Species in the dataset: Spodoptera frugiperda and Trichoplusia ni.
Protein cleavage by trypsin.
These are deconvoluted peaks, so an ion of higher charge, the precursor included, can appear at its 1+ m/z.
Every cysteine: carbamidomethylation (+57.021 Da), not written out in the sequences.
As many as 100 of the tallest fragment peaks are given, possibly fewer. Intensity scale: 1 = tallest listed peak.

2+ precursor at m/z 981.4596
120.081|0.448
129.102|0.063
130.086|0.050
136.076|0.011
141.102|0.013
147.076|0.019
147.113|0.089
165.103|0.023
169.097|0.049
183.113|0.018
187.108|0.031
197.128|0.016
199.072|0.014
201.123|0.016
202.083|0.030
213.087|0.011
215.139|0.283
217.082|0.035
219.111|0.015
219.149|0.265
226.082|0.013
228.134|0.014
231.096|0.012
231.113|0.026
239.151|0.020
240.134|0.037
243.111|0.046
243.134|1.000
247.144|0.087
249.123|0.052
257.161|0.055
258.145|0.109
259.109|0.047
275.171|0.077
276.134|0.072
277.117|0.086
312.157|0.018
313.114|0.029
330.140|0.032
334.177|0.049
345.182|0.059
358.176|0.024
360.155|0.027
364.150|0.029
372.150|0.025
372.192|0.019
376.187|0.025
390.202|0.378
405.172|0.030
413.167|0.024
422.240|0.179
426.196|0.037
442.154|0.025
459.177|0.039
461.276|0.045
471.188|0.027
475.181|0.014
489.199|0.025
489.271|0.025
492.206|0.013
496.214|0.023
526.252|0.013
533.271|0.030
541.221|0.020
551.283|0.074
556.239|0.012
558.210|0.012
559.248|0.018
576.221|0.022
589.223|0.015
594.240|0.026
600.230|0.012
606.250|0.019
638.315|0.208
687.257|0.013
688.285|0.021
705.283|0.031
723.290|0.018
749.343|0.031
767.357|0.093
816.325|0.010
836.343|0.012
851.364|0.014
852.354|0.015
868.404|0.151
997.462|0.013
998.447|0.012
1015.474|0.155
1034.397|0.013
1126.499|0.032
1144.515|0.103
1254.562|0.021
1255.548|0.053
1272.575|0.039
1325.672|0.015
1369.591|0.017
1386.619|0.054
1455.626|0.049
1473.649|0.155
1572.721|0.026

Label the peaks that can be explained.
147.113 [y1], 275.171 [y2], 422.240 [y3], 551.283 [y4], 638.315 [y5], 767.357 [y6], 868.404 [y7], 1015.474 [y8], 1144.515 [y9], 1272.575 [y10], 1386.619 [y11], 1473.649 [y12], 1572.721 [y13], 243.134 [b2], 390.202 [b3], 489.271 [b4], 129.102 [y1-H2O], 130.086 [y1-NH3], 257.161 [y2-H2O], 258.145 [y2-NH3], 533.271 [y4-H2O], 749.343 [y6-H2O], 997.462 [y8-H2O], 998.447 [y8-NH3], 1126.499 [y9-H2O], 1254.562 [y10-H2O], 1255.548 [y10-NH3], 1369.591 [y11-NH3], 1455.626 [y12-H2O], 372.192 [b3-H2O], 215.139 [a2], 461.276 [a4], 169.097 [internal VS-H2O], 187.108 [internal VS], 199.072 [internal ES-H2O], 202.083 [internal SN], 213.087 [internal TE-H2O], 217.082 [internal ES], 219.149 [internal FV-CO], 231.096 [internal TE], 231.113 [internal FT-H2O], 247.144 [internal FV], 249.123 [internal FT], 259.109 [internal EF-H2O], 276.134 [internal FQ], 277.117 [internal EF], 330.140 [internal SNQ], 334.177 [internal FVS], 358.176 [internal EFV-H2O], 364.150 [internal SEF], 372.150 [internal NQE], 376.187 [internal EFV], 492.206 [internal SEFQ], 120.081 [immonium F]

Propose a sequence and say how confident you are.
LEFVSNQEFTESEFQK - 0.99

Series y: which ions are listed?
y1, y2, y3, y4, y5, y6, y7, y8, y9, y10, y11, y12 and y13.

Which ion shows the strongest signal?
m/z 243.134: b2, the first 2 residues (LE), charge 1+.

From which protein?
RNA polymerase-associated protein Rtf1 (LOC118276761, A0A9R0DFX7, Spodoptera frugiperda), residues 494 to 509 (not unique: other genes encoding it, 2).